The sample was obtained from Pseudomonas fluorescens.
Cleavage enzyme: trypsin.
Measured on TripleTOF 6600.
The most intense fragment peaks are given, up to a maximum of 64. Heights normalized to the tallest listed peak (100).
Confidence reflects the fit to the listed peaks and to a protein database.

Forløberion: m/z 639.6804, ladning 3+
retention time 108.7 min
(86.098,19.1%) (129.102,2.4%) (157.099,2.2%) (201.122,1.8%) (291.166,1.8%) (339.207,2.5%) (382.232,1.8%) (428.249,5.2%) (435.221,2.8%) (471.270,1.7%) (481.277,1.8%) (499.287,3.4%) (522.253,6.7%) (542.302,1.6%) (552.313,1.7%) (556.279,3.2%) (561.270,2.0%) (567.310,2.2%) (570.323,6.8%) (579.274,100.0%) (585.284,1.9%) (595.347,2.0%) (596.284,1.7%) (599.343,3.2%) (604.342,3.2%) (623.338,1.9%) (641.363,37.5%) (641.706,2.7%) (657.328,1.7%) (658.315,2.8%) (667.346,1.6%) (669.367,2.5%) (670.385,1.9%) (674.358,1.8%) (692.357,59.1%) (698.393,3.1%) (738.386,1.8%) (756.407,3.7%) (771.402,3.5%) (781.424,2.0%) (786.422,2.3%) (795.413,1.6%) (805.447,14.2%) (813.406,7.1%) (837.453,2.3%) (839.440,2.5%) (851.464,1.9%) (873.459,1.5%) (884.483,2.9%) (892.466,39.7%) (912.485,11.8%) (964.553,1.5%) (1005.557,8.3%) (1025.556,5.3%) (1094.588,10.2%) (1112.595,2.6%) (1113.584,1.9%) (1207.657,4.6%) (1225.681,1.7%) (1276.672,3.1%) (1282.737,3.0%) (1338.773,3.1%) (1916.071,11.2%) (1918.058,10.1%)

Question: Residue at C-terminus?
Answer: K (lysine).

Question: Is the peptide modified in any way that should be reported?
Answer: No, there is none to report.

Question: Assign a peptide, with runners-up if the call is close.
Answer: GVSLAAAAGDVISIIGSSGSGK [secure, 99%]

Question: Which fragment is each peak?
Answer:
- imm(L/I), 86.098
- a_2, 129.102
- b_2, 157.099
- internal SL, 201.122
- y_3, 291.166
- b_4-H2O, 339.207
- b_5, 428.249
- y_5, 435.221
- b_6-H2O, 481.277
- b_6, 499.287
- y_6, 522.253
- b_7-H2O, 552.313
- y_7-H2O, 561.270
- b_7, 570.323
- y_7, 579.274
- b_8, 641.363
- a_9, 670.385
- y_15++, 674.358
- y_8, 692.357
- b_9, 698.393
- b_10-H2O, 795.413
- y_9, 805.447
- b_10, 813.406
- y_19++, 837.453
- a_11, 884.483
- y_10, 892.466
- b_11, 912.485
- y_11, 1005.557
- b_12, 1025.556
- b_13-H2O, 1094.588
- b_13, 1112.595
- b_14-H2O, 1207.657
- b_14, 1225.681
- y_14, 1276.672
- b_15, 1338.773

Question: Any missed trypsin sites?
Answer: Count: 0.

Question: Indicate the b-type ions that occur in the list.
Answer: b2, b5, b6, b7, b8, b9, b10, b11, b12, b13, b14 and b15.

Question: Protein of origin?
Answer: L-arginine ABC transporter ATP-binding protein /L-ornithine ABC transporter ATP-binding protein (SAMN04488487_0658, A0ABY1T6E9), residues 21 to 42 (other genes whose proteins hold it: 3).

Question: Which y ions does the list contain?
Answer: y3, y5, y6, y7, y8, y9, y10, y11, y14, y15 and y19.